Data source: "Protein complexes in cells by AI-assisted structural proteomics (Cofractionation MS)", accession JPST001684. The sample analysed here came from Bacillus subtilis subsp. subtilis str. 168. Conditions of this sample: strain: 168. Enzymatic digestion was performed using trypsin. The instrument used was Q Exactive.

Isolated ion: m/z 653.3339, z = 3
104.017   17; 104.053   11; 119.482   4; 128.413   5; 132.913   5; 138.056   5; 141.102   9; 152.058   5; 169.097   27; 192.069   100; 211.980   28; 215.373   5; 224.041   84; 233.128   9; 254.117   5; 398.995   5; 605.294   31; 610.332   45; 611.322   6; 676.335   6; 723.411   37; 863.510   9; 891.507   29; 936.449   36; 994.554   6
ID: RLAGPDIPAMPYAPTMEK
Probability: 0.90
Mods: none; Formula: C87H140N22O25S2; Theoretical neutral mass: 1956.9801 Da; Cleavages seen: 6 of 17; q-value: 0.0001; Organism: Bacillus subtilis; Precursor neutral mass: 1956.980 Da; Order not fixed by the main ion series: R1-D6, P8-A9, P11-Y12, P14-K18
Peak annotations: 610.332 is b6; 723.411 is b7; 936.449 is y8; 605.294 is y5; 891.507 is b9; 104.053 is immonium M; 863.510 is a9; 676.335 is y6